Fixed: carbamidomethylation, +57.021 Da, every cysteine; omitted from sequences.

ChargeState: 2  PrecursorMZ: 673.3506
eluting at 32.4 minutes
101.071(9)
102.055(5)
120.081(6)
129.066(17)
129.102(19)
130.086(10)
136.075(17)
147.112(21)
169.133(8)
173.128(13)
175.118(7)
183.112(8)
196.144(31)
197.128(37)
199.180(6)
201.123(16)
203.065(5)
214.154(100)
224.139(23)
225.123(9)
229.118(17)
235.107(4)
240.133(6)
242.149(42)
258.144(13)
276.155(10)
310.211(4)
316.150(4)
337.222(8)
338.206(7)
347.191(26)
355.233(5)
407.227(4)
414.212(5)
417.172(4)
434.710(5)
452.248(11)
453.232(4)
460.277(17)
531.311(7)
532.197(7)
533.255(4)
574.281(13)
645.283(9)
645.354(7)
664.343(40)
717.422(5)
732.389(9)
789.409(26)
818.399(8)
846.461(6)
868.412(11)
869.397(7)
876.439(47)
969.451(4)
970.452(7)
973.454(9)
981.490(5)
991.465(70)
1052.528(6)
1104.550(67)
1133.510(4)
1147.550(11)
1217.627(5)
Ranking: {"QIIDSGSNALAEK": "99%"}
Formula: C56H96N16O22 | Calculated mass: 1344.6885 Da | Mass error: -1.4 ppm | Matched intensity: 73% | Backbone bonds with an ion: 12 of 12 | From protein: Protein transport protein Sec31A (LOC116289901, A0A6P8HC51) | Protein positions: 771-783 | Order not fixed by the main ion series: none
Peaks accounted for: a1 at 101.071, immonium E at 102.055, y1-H2O at 129.102, y1-NH3 at 130.086, y1 at 147.112, int(ID-CO) at 201.123, int(DS) at 203.065, a2 at 214.154, b2-H2O at 224.139, b2-NH3 at 225.123, int(ID) at 229.118, b2 at 242.149, y2-H2O at 258.144, y2 at 276.155, int(IDS) at 316.150, b3-H2O at 337.222, b3-NH3 at 338.206, y3 at 347.191, b3 at 355.233, b4-H2O at 452.248, b4-NH3 at 453.232, y4 at 460.277, y5 at 531.311, y6 at 645.354, precursor-H2O 2+ at 664.343, y7 at 732.389, y8 at 789.409, b9-H2O at 868.412, b9-NH3 at 869.397, y9 at 876.439, y10-H2O at 973.454, b10-H2O at 981.490, y10 at 991.465, b11-H2O at 1052.528, y11 at 1104.550, y12 at 1217.627

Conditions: The material is from Actinia fragacea. Conditions of this sample: material: nematocysts; extract: SDT buffer protein extract, trypsin digest. Digestion protease: trypsin. Acquisition instrument: Q Exactive HF.